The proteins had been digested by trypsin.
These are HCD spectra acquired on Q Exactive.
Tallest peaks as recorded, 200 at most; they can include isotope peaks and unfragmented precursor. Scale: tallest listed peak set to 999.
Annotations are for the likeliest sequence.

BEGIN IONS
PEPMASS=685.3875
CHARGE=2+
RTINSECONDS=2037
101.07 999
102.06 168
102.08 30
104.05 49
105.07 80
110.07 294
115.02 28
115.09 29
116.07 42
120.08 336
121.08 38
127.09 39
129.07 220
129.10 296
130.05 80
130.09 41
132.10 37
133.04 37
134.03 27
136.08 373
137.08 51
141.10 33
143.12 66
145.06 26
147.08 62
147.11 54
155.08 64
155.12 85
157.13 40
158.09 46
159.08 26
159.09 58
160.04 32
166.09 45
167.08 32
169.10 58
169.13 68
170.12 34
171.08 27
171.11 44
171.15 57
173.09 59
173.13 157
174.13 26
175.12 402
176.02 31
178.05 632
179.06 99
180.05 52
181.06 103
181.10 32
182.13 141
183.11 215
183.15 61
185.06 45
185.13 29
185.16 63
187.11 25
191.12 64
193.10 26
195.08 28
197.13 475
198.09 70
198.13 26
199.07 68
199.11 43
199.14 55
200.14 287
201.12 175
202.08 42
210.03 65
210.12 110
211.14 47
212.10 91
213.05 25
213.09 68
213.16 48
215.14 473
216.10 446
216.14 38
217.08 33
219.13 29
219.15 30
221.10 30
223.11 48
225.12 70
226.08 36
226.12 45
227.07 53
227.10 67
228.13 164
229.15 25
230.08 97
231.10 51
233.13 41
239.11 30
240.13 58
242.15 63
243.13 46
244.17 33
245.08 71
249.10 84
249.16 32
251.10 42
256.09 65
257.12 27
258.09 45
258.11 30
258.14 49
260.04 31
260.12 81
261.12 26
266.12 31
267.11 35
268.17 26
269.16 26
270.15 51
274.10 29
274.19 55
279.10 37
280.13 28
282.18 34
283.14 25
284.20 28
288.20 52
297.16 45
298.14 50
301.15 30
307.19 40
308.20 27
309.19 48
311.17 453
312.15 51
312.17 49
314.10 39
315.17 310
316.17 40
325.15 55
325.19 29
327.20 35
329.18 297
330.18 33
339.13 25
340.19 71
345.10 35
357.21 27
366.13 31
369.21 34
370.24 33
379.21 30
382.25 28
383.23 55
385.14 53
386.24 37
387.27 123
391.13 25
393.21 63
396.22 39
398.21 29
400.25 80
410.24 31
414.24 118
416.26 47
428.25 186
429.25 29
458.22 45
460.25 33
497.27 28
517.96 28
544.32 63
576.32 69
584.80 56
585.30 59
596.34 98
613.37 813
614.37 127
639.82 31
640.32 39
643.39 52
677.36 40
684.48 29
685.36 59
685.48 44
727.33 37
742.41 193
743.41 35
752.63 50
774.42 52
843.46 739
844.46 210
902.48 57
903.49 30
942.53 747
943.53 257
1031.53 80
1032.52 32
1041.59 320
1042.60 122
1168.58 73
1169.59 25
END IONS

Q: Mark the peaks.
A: 175.12 is y1 | 274.19 is y2 | 387.27 is y3 | 613.37 is y5 | 742.41 is y6 | 843.46 is y7 | 942.53 is y8 | 1041.59 is y9 | 201.12 is b2 | 329.18 is b3 | 428.25 is b4 | 158.09 is y1-NH3 | 370.24 is y3-NH3 | 596.34 is y5-NH3 | 576.32 is y10-H2O²⁺ | 183.11 is b2-H2O | 311.17 is b3-H2O | 312.15 is b3-NH3 | 410.24 is b4-H2O | 173.13 is a2 | 400.25 is a4 | 297.16 is SQV-H2O internal | 315.17 is SQV internal | 327.20 is QVV internal | 340.19 is PEL internal | 414.24 is SQVV internal | 101.07 is Imm-Q | 102.06 is Imm-E | 102.08 is Imm-Q iso1 | 174.13 is a2 iso1 | 312.17 is b3-H2O iso1 | 316.17 is SQV internal iso1 | 330.18 is b3 iso1 | 429.25 is b4 iso1 | 614.37 is y5 iso1 | 743.41 is y6 iso1 | 844.46 is y7 iso1 | 943.53 is y8 iso1 | 1042.60 is y9 iso1

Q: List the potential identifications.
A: ISQVVTEPELVR, probability 0.99
Likely co-fragmented peptide: EIEDSALQHEQMVQQLR (3+), giving 243.13 is b2 | 288.20 is y2 | 416.26 is y3 | 544.32 is y4 | 643.39 is y5 | 774.42 is y6 | 1031.53 is y8 | 1168.58 is y9